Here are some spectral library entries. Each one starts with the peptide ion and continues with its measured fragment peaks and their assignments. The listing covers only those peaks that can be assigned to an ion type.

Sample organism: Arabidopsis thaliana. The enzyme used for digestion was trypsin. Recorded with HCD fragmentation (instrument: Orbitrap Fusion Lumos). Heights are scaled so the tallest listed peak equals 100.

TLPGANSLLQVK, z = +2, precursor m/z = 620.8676
BEGIN PEAKS
129.102:15 = y1-H2O
130.086:5 = y1-NH3
147.113:13 = y1
187.144:35 = a2
197.129:4 = b2-H2O
215.140:32 = b2
226.119:7 = int PGA
246.182:6 = y2
315.168:5 = int NSL
374.241:3 = y3
504.799:3 = y10-H2O++
505.292:4 = y10-NH3++
513.803:100 = y10++
600.411:3 = y5
687.441:6 = y6
801.487:6 = y7
872.523:7 = y8
929.545:18 = y9
1026.598:24 = y10
END PEAKS
Estimated confidence: secure, 99%

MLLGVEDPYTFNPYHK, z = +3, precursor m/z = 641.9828
BEGIN PEAKS
157.097:13 = int GV
171.113:5 = int LG
199.180:6 = int LL-CO
201.123:4 = int VE-CO
213.087:3 = int DP
217.137:100 = a2
227.066:4 = int ED-H2O
227.175:3 = int LL
229.118:4 = int VE
233.129:9 = int PY-CO
245.077:7 = int ED
245.132:41 = b2
261.124:6 = int PY
266.161:5 = y2-H2O
270.182:8 = int LGV
284.172:12 = y2
286.140:4 = int GVE
344.148:6 = int VED
358.216:4 = b3
398.182:4 = int PYH
399.224:4 = int LGVE
401.167:8 = int GVED
526.273:4 = y4-H2O
544.288:28 = y4
574.780:7 = y9-H2O++
583.786:26 = y9++
623.283:4 = int PYTFN
658.331:14 = y5
705.823:4 = y11++
755.355:3 = y12++
758.375:5 = b7
783.867:7 = y13++
784.367:7 = y13++ 13C
805.399:18 = y6
840.408:7 = y14++
906.448:28 = y7
1069.510:13 = y8
1148.554:6 = y9-H2O
1149.547:7 = y9-NH3
1166.561:54 = y9
1281.586:13 = y10
1410.633:8 = y11
END PEAKS
Estimated confidence: secure, 99%